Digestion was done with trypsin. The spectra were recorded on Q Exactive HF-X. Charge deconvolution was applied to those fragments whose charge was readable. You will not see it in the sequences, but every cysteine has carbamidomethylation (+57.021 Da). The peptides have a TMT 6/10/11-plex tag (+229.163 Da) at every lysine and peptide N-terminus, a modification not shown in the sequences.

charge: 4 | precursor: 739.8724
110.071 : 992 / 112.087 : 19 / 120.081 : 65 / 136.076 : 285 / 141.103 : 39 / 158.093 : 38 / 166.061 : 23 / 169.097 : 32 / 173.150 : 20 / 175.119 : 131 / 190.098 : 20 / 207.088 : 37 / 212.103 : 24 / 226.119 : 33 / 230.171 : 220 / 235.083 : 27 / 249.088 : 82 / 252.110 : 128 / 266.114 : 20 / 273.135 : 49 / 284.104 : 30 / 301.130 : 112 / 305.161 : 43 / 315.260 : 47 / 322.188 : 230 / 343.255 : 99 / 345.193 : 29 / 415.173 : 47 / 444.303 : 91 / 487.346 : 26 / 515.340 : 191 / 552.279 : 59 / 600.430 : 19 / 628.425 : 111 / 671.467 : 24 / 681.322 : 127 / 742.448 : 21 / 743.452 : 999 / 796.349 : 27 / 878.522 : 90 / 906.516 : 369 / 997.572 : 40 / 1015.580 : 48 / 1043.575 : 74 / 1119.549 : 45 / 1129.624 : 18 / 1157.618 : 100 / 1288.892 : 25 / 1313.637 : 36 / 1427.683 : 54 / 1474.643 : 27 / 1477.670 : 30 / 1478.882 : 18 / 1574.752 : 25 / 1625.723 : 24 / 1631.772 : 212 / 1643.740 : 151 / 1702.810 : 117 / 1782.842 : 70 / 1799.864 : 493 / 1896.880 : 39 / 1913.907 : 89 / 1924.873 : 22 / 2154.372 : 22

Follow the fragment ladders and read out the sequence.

For the precursor at m/z 739.8724 in charge state 4+, the neutral mass is 2955.460 Da.

y-ion series, C-terminus onward, starting at 19.018 (water plus a proton):
y1 175.119: +156.101 = R
y2 322.188: +147.069 = F
y4 552.279: +230.091 = possibly E + T, or M + V
y5 681.322: +129.043 = E
y6 796.349: +115.027 = D
y8 1313.637: +517.288 = possibly C(+57.02) + K(+229.16)
y9 1427.683: +114.046 = N
y10 1574.752: +147.069 = F
y11 1631.772: +57.020 = G
y12 1702.810: +71.038 = A
y13 1799.864: +97.054 = P
y14 1913.907: +114.043 = N
Delta (MH+ - last y): 1042.56 = a gap, not read here

b series, N-terminal residue first, counted from a proton (1.007):
b1 343.255: +342.248 = L/I with the terminal +229.16
b2 444.303: +101.048 = T
b3 515.340: +71.037 = A
b4 628.425: +113.085 = L/I
b5 743.452: +115.027 = D
b6 906.516: +163.064 = Y
b7 1043.575: +137.059 = H
b8 1157.618: +114.043 = N

These steps get as far as LTALDYHNPAGFN[gap 517.288]DE[gap 230.091]FR, leaving the gaps open. Any L could be I.

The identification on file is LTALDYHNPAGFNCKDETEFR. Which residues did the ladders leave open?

Gap 517.288 -> C[+57.0215]K[+229.1629] (517.289)
Gap 230.091 -> TE (230.090)
The whole peptide comes to 2955.459 Da, against 2955.460 measured.

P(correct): 99%
Peak annotations: 743.452 (b5) | 110.071 (Imm-H) | 1799.864 (y13) | 906.516 (b6) | 136.076 (Imm-Y) | 322.188 (y2) | 230.171 (tag ion) | 1631.772 (y11) | 515.340 (b3) | 175.119 (y1) | 252.110 (int. HN) | 681.322 (y5) | 1702.810 (y12) | 301.130 (int. YH) | 628.425 (b4) | 1157.618 (b8) | 343.255 (b1) | 444.303 (b2) | 878.522 (a6) | 1913.907 (y14) | 1043.575 (b7) | 1782.842 (y13-NH3) | 120.081 (Imm-F) | 552.279 (y4) | 1427.683 (y9) | 273.135 (int. YH-CO) | 1015.580 (a7) | 315.260 (a1) | 415.173 (int. YHN) | 305.161 (y2-NH3) | 1896.880 (y14-NH3) | 141.103 (int. PA-CO) | 158.093 (y1-NH3) | 1313.637 (y8) | 226.119 (y3++) | 169.097 (int. PA) | 796.349 (y6) | 487.346 (a3) | 1574.752 (y10) | 212.103 (int. NP) | 600.430 (a4) | 112.087 (Imm-R-NH3) | 1129.624 (a8)